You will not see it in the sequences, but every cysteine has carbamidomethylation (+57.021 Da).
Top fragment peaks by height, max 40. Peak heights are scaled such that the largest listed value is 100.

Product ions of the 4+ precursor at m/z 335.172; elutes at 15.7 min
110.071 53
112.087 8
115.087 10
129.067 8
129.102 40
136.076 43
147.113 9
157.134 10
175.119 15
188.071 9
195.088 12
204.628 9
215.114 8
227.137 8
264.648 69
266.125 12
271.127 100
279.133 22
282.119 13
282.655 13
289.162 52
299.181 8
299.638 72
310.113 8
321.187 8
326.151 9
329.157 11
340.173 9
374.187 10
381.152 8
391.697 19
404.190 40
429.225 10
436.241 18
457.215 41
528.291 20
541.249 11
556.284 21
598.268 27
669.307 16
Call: GDRAGVLAGHDNR - high
Mods: none
Calculated mass: 1336.6596 Da
Intensity explained: 63%
Bonds covered: 9 of 12
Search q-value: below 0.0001
Residues whose order the peaks leave open: G1-R3, A4-G5
Peak labels: immonium H (110.071) | immonium R-17 (112.087) | internal AG (129.067) | y1 (175.119) | internal GH (195.088) | internal AGH (266.125) | y4^2+ (271.127) | y2 (289.162) | y5^2+ (299.638) | internal GHD (310.113) | y6-18^2+ (326.151) | b3 (329.157) | internal AGHD (381.152) | y7^2+ (391.697) | y3 (404.190) | b5 (457.215) | a6 (528.291) | y4 (541.249) | b6 (556.284) | y5 (598.268) | y6 (669.307)

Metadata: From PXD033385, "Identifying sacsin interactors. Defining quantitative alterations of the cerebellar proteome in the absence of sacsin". Species in the dataset: Homo sapiens and Mus musculus. Sample details: strain: C57BL/6; material: cerebellum; genotype: Sacs knockout; extract: whole tissue lysate (8 M urea); method: Orbitrap Exploris 480. Protease: trypsin. The method of fragmentation was HCD.